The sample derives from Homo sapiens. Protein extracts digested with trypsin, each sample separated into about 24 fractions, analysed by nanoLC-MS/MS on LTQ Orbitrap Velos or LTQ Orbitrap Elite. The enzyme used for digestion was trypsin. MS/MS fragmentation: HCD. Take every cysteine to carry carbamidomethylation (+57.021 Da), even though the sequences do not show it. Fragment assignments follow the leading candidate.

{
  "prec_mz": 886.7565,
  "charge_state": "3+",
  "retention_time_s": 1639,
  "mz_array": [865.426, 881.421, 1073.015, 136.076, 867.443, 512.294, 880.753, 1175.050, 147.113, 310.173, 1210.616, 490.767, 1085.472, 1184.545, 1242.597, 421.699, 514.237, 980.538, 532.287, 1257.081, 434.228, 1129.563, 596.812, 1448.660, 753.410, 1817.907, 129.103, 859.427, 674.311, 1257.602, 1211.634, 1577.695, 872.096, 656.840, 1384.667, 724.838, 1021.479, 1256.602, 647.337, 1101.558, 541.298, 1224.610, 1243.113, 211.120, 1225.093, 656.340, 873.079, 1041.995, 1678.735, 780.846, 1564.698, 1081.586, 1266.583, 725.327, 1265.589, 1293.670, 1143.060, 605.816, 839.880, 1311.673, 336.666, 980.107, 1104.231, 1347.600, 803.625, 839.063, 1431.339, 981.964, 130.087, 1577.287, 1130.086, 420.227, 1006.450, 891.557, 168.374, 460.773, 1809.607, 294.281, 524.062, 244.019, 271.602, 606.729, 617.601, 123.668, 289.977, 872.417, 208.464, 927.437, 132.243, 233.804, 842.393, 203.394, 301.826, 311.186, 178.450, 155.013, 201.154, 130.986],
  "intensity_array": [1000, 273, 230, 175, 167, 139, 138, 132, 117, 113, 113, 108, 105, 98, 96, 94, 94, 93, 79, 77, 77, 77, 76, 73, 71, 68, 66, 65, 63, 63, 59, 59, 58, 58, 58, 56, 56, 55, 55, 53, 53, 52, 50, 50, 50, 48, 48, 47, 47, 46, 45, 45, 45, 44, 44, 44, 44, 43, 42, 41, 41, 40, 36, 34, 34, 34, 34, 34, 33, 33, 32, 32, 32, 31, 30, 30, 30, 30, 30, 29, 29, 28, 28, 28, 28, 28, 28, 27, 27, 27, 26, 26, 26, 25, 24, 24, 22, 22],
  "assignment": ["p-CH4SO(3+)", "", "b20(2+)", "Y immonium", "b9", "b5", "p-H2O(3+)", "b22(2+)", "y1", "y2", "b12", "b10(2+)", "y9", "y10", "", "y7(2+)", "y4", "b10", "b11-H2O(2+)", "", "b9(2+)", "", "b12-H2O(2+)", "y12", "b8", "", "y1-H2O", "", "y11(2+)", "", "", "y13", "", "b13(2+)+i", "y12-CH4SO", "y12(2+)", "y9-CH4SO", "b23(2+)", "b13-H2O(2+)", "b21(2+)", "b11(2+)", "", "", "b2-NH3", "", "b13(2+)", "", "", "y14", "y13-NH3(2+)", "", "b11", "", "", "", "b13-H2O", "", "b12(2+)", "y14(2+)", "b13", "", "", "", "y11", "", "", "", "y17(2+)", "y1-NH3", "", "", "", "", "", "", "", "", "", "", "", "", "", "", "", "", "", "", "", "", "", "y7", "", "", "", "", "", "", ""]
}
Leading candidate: ARVANPSGNLTETYVQDRGDGM[Oxidation]YK
Conf.: 99%
Also possible: -
Formula: C111H176N34O40S
Theoretical neutral mass: 2657.2504 Da
Mass error: -1.0 ppm
Share of listed intensity explained: 66%
Source protein: Filamin-A (FLNA, P21333)
Position in protein: 1295-1318
Organism: Homo sapiens